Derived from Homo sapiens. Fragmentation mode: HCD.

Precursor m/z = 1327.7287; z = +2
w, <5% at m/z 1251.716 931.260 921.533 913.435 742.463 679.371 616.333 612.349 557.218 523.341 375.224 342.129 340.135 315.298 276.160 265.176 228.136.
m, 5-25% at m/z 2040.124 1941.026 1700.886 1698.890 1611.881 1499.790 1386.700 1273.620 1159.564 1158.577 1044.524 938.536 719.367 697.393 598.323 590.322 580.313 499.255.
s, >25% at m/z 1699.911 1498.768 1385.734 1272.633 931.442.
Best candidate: GSASLTVVQLSILINNIPDESQVEK (prob. 0.90)
Modified residues: none; Molecular formula: C115H196N30O41; Calculated mass: 2653.4174 Da; Intensity explained: 59%
Matched peaks: 931.442 -> y8 | 1272.633 -> y11 | 1498.768 -> y13 | 598.323 -> b7-H2O | 1698.890 -> y15 | 590.322 -> y5 | 697.393 -> b8-H2O | 1158.577 -> y10 | 1611.881 -> y14 | 719.367 -> y6 | 1044.524 -> y9 | 938.536 -> b10-H2O | 499.255 -> b6-H2O | 913.435 -> y8-H2O | 1251.716 -> b13-H2O | 616.333 -> b7 | 228.136 -> VQ internal | 342.129 -> PDE internal | 375.224 -> y3 | 276.160 -> y2